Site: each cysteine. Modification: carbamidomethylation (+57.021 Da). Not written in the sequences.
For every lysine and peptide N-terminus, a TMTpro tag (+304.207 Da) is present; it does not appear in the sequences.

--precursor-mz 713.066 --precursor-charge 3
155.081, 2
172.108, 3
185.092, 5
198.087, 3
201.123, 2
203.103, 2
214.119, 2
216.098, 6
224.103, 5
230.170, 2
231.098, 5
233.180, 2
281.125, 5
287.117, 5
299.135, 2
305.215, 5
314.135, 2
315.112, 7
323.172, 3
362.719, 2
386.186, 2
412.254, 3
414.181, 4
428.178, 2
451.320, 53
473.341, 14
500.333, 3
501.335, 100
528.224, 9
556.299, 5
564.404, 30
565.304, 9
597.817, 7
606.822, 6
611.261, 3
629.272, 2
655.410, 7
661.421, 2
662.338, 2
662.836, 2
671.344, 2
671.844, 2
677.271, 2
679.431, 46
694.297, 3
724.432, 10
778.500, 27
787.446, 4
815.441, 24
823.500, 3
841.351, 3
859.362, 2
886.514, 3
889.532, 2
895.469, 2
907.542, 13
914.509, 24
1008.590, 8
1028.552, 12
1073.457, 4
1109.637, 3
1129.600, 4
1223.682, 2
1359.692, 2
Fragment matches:
- 451.32: y(1) +K
- 564.40: y(2) +I
- 679.43: y(3) +D
- 778.50: y(4) +V
- 907.54: y(5) +E
- 1008.59: y(6) +T
- 1109.64: y(7) +T
- 1223.68: y(8) +N
- 501.34: b(2) +PV
- 655.41: b(4) +PG
- 815.44: b(5) +C
- 914.51: b(6) +V
- 1028.55: b(7) +N
- 1129.60: b(8) +T
- 1359.69: b(10) +TE
- 661.42: y(3)-18
- 889.53: y(5)-18
- 473.34: a(2)
- 787.45: a(5)
- 886.51: a(6)
- 155.08: int. PG
- 185.09: int. TT-18
- 198.09: int. NT-18
- 203.10: int. TT
- 214.12: int. VN
- 216.10: int. NT
- 231.10: int. TE
- 315.11: int. PGC
- 414.18: int. VPGC
- 528.22: int. PGCVN
- 629.27: int. PGCVNT
- 305.22: tag ion
Sequences that fit:
  PVPGCVNTTEVDIK: 99%
Mods: only the fixed ones | Monoisotopic mass: 2136.1746 Da | Share of listed intensity explained: 80% | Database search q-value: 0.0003 | Protein match: Regulator of G-protein signaling 7 (Rgs7, O54829) | Location: 202-215 | Residues the ladder does not order: P1-V2, P3-G4

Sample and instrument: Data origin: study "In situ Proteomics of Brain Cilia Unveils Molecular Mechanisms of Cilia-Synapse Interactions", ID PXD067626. The material is from Mus musculus. Conditions of this sample: extract: streptavidin-enriched biotinylated proteins; fraction: fraction 5. Proteins were digested with trypsin. Acquired with HCD fragmentation.